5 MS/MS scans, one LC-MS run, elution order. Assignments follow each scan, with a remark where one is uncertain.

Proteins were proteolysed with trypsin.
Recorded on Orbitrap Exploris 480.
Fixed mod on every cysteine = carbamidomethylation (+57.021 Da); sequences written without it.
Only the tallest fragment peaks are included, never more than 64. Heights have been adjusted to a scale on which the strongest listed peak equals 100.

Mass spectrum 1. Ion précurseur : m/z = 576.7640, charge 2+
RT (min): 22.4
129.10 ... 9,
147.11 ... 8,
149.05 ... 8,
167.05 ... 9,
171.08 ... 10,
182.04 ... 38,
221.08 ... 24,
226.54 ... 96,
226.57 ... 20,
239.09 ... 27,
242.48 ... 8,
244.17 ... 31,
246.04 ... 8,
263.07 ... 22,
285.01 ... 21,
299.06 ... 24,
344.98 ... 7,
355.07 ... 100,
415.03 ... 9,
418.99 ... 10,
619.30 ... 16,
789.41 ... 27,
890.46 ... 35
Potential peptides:
1. M[Oxidation]DTGDTALGQK (90%)
Modifications: oxidation on M1 | Precursor error: +0.5 ppm | Share of listed intensity explained: 18%
Assigned peaks:
- y1, 147.11
- y8, 789.41
- y9, 890.46
- b2, 263.07
- y1-H2O, 129.10

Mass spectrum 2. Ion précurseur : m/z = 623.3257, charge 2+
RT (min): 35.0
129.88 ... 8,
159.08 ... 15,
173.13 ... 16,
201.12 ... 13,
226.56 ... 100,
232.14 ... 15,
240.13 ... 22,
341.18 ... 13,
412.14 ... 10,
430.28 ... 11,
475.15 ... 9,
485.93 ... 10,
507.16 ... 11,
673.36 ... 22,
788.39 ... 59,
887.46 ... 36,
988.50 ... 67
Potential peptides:
1. KEQSEVSVSPR (90%)
Modifications: none | Precursor error: +0.6 ppm | Share of listed intensity explained: 42%
Assigned peaks:
- y9, 988.50
- b7, 788.39
- b8, 887.46
- b2-H2O, 240.13

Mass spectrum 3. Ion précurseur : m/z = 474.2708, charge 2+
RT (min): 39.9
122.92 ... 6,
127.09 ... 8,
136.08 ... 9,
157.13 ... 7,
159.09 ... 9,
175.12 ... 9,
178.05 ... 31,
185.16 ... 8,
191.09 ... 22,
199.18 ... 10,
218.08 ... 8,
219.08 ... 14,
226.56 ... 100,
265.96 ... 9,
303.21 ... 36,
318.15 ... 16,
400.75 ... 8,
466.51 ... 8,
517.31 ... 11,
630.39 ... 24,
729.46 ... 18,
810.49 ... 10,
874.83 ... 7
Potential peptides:
1. AM[Oxidation]VDIVKR (98%)
Modifications: oxidation on M2 | Precursor error: +0.1 ppm | Share of listed intensity explained: 36%
Assigned peaks:
- y1, 175.12
- y2, 303.21
- y5, 630.39
- y6, 729.46
- b2, 219.08
- b3, 318.15
- a2, 191.09

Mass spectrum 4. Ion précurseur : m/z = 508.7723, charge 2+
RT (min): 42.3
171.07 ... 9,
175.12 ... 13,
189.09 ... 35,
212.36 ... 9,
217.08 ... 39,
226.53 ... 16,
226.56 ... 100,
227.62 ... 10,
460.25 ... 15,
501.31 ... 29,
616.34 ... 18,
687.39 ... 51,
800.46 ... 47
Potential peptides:
1. SEIADLNVR (95%)
Modifications: none | Precursor error: +0.2 ppm | Share of listed intensity explained: 59%
Assigned peaks:
- y1, 175.12
- y4, 501.31
- y5, 616.34
- y6, 687.39
- y7, 800.46
- b2, 217.08
- a2, 189.09

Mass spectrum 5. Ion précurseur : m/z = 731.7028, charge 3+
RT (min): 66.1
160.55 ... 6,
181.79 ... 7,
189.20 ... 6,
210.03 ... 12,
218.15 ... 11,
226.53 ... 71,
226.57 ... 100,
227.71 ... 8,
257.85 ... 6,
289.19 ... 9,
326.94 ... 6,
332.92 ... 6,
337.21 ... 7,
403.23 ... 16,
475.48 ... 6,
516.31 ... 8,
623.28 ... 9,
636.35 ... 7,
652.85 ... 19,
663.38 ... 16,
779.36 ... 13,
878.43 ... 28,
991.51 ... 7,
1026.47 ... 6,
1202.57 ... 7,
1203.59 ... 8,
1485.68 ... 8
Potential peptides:
1. VHLDIQVGEHANDYAEIAAK (60%)
Assigned peaks:
- y2, 218.15
- y3, 289.19
- y11, 1202.57
- b7(2+), 403.23
- b9, 991.51